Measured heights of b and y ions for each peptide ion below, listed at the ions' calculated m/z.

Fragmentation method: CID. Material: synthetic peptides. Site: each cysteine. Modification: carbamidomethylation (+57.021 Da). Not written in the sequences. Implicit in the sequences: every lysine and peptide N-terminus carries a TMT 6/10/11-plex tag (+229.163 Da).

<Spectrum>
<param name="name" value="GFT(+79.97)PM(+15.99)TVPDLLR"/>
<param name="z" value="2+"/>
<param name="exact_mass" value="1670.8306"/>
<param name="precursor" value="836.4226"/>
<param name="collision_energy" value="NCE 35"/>
<m_z>287.19 288.20 401.29 434.26 516.31 613.37 615.27 712.33 813.48 859.36 1057.57 1059.48 1156.53 1271.56 1497.73</m_z>
<ab>20 10 150 40 70 180 150 70 70 20 1000 60 20 60 30</ab>
<label>"b1+" "y2+" "y3+" "b2+" "y4+" "y5+" "b3+" "b4+" "y7+" "b5+" "y9+" "b7+" "b8+" "b9+" "b11+"</label>
</Spectrum>

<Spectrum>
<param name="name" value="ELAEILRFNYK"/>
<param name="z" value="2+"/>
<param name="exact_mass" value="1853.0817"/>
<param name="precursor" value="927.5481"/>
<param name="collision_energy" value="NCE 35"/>
<m_z>359.21 376.28 472.30 535.32 539.34 543.33 591.86 653.38 656.38 658.38 672.38 691.90 739.91 748.45 785.46 800.45 898.54 956.55 1054.65 1069.64 1182.72 1201.71 1311.76 1315.76 1382.80 1478.82 1495.88</m_z>
<ab>290 230 150 10 140 140 70 130 10 70 340 20 20 910 170 220 1000 90 90 110 130 30 60 70 70 60 60</ab>
<label>"b1+" "y1+" "b2+" "y6++" "y2+" "b3+" "y7++" "y3+" "y8++" "b9++" "b4+" "y9++" "b10++" "y10++" "b5+" "y4+" "b6+" "y5+" "b7+" "y6+" "y7+" "b8+" "y8+" "b9+" "y9+" "b10+" "y10+"</label>
</Spectrum>

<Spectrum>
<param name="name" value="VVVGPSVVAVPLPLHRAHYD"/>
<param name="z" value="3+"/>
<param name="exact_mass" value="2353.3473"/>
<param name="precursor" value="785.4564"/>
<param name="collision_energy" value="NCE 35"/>
<m_z>297.11 329.24 399.69 428.31 434.17 456.23 505.20 527.38 561.30 584.40 609.82 659.36 661.31 681.45 694.88 744.41 768.48 798.36 837.46 847.53 867.55 885.99 911.45 914.50 925.58 961.10 964.03 966.62 1008.50 1013.57 1029.63 1037.66 1121.59 1136.72 1218.64 1317.71 1346.86 1388.74 1487.81</m_z>
<ab>20 70 10 100 250 20 300 160 20 140 630 160 110 40 50 30 130 90 20 80 380 20 50 30 100 130 60 80 380 90 50 260 50 400 1000 50 40 50 10</ab>
<label>"y2+" "b1+" "y6++" "b2+" "y3+" "y7++" "y4+" "b3+" "y9++" "b4+" "y10++" "y11++" "y5+" "b5+" "y12++" "y13++" "b6+" "y6+" "y15++" "b15++" "b7+" "y16++" "y7+" "y17++" "b16++" "b17++" "y18++" "b8+" "y8+" "y19++" "b18++" "b9+" "y9+" "b10+" "y10+" "y11+" "b12+" "y12+" "y13+"</label>
</Spectrum>